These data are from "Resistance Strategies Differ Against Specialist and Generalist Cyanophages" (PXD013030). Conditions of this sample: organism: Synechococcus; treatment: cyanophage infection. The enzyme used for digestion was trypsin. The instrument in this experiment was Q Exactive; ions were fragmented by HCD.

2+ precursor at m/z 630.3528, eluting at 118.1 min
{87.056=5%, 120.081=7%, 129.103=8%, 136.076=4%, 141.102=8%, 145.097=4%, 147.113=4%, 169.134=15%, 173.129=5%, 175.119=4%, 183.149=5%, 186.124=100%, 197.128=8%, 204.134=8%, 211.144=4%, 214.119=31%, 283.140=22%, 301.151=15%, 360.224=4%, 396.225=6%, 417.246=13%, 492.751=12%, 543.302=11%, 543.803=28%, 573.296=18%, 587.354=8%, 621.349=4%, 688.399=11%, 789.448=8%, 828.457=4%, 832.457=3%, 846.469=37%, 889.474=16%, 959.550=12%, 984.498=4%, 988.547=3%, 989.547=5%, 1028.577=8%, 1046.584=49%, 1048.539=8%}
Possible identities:
- (+57.02)-GVSLGTTGIGGVGK (0.65)
Measured neutral mass: 1258.691 Da
Identified fragments: 186.124 [a2], 1046.584 [y12], 846.469 [y10], 214.119 [b2], 283.140 [b3-H2O], 301.151 [b3], 417.246 [y5], 959.550 [y11], 688.399 [y8], 129.103 [y1-H2O], 789.448 [y9], 1028.577 [y12-H2O], 204.134 [y2], 587.354 [y7], 396.225 [b4-H2O], 87.056 [a1], 147.113 [y1], 621.349 [parent-H2O++], 828.457 [y10-H2O], 360.224 [y4]